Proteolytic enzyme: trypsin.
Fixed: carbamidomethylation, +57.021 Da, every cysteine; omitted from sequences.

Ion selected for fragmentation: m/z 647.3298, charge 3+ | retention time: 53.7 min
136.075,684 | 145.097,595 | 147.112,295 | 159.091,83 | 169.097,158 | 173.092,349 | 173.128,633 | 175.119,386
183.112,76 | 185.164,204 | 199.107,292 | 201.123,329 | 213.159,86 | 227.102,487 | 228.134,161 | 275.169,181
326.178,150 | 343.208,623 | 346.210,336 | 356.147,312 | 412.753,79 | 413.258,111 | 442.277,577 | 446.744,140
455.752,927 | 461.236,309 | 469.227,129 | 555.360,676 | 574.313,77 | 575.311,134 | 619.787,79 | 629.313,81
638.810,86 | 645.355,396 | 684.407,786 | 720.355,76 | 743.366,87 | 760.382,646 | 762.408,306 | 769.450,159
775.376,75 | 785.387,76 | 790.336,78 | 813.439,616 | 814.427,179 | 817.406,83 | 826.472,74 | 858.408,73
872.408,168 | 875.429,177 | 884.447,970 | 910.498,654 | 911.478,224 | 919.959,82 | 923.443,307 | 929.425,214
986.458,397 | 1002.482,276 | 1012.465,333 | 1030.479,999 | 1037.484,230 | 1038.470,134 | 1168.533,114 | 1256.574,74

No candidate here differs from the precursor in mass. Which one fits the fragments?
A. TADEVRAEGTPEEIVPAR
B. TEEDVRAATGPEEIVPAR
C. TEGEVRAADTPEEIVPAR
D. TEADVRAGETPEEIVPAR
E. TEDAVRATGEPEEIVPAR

Select A (TADEVRAEGTPEEIVPAR). b and y ions matched to peaks: 17 for A, 12 for B, 14 for C, 14 for D and 13 for E.

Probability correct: 0.99
Fragment ions: b10+ (1030.48); y16++ (884.45); y8++ (455.75); y6+ (684.41); y5+ (555.36); y8+ (910.50); y3+ (343.21); y7+ (813.44); a2+ (145.10); y4+ (442.28); int PE (227.10); y1+ (175.12); b2+ (173.09); b10-H2O+ (1012.47); int PEE (356.15); y14++ (762.41); int TP (199.11); a10+ (1002.48); b9+ (929.43); int IV-CO (185.16); b8+ (872.41); int PA (169.10); y3-NH3+ (326.18); y8-H2O++ (446.74); int PEEI (469.23); b7+ (743.37); int IV (213.16); y17++ (919.96); b12-H2O++ (619.79); b12+ (1256.57)